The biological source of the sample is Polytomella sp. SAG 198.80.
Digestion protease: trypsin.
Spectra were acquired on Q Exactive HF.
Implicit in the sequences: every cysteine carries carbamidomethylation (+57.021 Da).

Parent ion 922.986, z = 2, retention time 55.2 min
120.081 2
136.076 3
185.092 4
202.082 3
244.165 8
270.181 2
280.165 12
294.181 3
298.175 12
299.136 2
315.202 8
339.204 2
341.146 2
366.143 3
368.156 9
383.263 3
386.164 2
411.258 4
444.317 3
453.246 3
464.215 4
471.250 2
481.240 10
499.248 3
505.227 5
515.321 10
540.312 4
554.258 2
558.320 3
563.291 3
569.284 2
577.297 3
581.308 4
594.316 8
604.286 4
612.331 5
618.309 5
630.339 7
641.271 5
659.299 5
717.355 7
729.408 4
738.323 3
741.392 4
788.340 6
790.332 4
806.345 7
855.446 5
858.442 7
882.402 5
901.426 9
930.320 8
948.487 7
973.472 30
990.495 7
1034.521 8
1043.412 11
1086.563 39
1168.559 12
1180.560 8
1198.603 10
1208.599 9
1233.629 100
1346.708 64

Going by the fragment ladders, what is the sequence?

Precursor m/z 922.986 at 2+ works out to 1843.957 Da neutral mass.

y series from the C-terminal end, starting value H2O + H+ (19.018):
y2 244.165: +225.147 = a gap that may be K + P (this step gives no order)
y3 315.202: +71.037 = A
y5 515.321: +200.119 = a gap that may be L/I + S, or T + V (this step gives no order)
y6 630.339: +115.018 = D
y7 729.408: +99.069 = V
y8 858.442: +129.034 = E
y9 973.472: +115.030 = D
y10 1086.563: +113.091 = L/I
y11 1233.629: +147.066 = F
y12 1346.708: +113.079 = L/I
From the last y ion up to MH+: 498.26 = a gap (residues unknown)

The b-ion series, read from the N-terminus, with a start of 1.007 (one proton):
b2 202.082: +201.075 = a gap that may be N + S (this step gives no order)
b3 299.136: +97.054 = P
b4 386.164: +87.028 = S
b5 499.248: +113.084 = L/I
b6 612.331: +113.083 = L/I

What the steps support is (201.075 Da)PSLLFLDEVD(200.119 Da)A(225.147 Da); they leave the rest open. L = Leu or Ile.

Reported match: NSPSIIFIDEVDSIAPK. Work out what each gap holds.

201.075 = NS (calculated 201.075)
200.119 = SI (calculated 200.116)
225.147 = PK (calculated 225.148)
Calculated mass 1843.957 Da; observed 1843.957 Da.

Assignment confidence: confident, 99%
Annotation: {"immonium F": 120.081, "internal-SP": 185.092, "b2": 202.082, "y2": 244.165, "y3-NH3": 298.175, "b3": 299.136, "y3": 315.202, "b4-H2O": 368.156, "b4": 386.164, "y4-NH3": 411.258, "a5": 471.250, "b5-H2O": 481.240, "b5": 499.248, "internal-FIDE": 505.227, "y5": 515.321, "b6-H2O": 594.316, "b6": 612.331, "y6": 630.339, "y7": 729.408, "b7-H2O": 741.392, "b8-NH3": 855.446, "y8": 858.442, "y9": 973.472, "y10": 1086.563, "b11-NH3": 1198.603, "y11": 1233.629, "y12": 1346.708}